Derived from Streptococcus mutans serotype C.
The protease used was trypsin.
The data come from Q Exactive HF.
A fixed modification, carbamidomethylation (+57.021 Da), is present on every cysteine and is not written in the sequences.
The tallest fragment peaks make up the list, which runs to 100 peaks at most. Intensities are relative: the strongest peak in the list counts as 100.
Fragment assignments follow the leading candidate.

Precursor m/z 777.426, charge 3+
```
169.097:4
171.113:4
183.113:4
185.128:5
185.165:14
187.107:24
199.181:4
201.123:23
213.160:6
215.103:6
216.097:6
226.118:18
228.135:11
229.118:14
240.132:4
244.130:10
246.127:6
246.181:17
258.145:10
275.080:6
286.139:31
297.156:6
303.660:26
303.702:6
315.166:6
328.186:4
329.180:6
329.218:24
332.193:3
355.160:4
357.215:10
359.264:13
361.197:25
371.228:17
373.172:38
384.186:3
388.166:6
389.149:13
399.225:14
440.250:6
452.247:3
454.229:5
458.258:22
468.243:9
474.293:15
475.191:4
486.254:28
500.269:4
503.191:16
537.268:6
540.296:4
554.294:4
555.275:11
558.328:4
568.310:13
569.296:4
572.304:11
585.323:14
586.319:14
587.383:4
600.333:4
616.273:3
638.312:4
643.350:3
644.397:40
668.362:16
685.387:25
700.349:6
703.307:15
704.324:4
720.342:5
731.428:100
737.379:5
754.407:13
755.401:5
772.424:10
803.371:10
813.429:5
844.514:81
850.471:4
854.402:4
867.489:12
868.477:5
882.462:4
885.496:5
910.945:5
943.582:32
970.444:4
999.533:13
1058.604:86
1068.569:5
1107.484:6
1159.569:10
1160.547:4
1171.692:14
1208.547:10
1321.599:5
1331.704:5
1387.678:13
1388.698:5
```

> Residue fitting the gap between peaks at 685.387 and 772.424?
The step is 87.037; serine (S) has residue mass 87.032 and matches it.

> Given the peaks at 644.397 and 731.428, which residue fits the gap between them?
The residue mass of serine (S) is 87.032, which matches the gap of 87.031.

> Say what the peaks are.
- y7, 731.428
- y10, 1058.604
- y8, 844.514
- y6, 644.397
- int. SGLD, 373.172
- y9, 943.582
- int. GLD, 286.139
- b7, 685.387
- b2, 187.107
- a4, 329.218
- int. LS, 201.123
- b5, 458.258
- b3-H2O, 226.118
- int. LSGL, 371.228
- y2, 246.181
- int. NCID, 503.191
- b7-NH3, 668.362
- y4, 474.293
- int. ID, 229.118
- int. GLDI, 399.225
- int. VL-CO, 185.165
- y11, 1171.692
- b13, 1387.678
- int. CID, 389.149
- b10, 999.533
- y3, 359.264
- b8-H2O, 754.407
- b9-H2O, 867.489
- b6-NH3, 555.275
- int. NL, 228.135
- b6, 572.304
- int. SGI, 258.145
- b3, 244.130
- b8, 772.424
- b4, 357.215
- b11, 1159.569
- int. TN, 216.097
- int. NLS, 315.166
- int. NLS-H2O, 297.156
- int. NC, 275.080
- int. LNC, 388.166
- b5-H2O, 440.250
- int. VL, 213.160
- int. ITN, 329.180
- int. DV, 215.103
- b9-NH3, 868.477
- b8-NH3, 755.401
- b9, 885.496
- y12, 1331.704
- int. GI, 171.113
- int. SGI-H2O, 240.132
- b6-H2O, 554.294
- int. IDV, 328.186
- b2-H2O, 169.097
- y5, 587.383
- int. LS-H2O, 183.113

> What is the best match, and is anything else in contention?
VSGITNLSLNCIDVLSGLDIVK 99%

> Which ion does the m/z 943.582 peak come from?
It is y9 at m/z 943.582: the last 9 residues (VLSGLDIVK), charge 1+.

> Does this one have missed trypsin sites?
Zero missed sites.